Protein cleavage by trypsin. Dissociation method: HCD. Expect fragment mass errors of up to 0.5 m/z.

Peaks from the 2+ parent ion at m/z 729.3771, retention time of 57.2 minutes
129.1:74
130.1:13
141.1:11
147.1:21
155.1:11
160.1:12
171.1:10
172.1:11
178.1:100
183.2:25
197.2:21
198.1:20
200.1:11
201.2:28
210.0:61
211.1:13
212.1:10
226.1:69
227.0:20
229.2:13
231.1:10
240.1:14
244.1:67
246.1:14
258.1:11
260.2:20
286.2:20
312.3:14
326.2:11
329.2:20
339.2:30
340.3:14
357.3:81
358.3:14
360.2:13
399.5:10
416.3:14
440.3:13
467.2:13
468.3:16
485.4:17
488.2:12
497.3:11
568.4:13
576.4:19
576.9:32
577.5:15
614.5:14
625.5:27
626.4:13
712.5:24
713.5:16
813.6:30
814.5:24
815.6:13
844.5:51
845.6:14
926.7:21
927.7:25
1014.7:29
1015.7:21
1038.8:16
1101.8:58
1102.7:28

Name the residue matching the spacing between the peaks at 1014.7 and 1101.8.
Gap of 87.1 observed, consistent with residue mass 87.0 for serine (S).

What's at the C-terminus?
Lysine [K].

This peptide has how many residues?
The peptide is 14 residues long.

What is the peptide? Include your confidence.
GADLSGITEEQPLK - 99%

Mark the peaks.
b2 at 129.1; y1 at 147.1; b3-H2O at 226.1; b3 at 244.1; y2 at 260.2; a4 at 329.2; b4-H2O or y3-H2O at 339.2; y3 or b4 at 357.3; a5 at 416.3; y4 at 485.4; y5 or b7 at 614.5; y7 at 844.5; y7 13C at 845.6; y9 at 1014.7; y9 13C at 1015.7; y10 at 1101.8; y10 13C at 1102.7

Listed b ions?
b2 and b3.

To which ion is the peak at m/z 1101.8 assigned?
The identity of the m/z 1101.8 peak is y10: the last 10 residues (SGITEEQPLK), charge 1+.

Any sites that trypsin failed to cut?
It has none.

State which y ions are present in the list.
y1, y2, y4, y7, y9 and y10.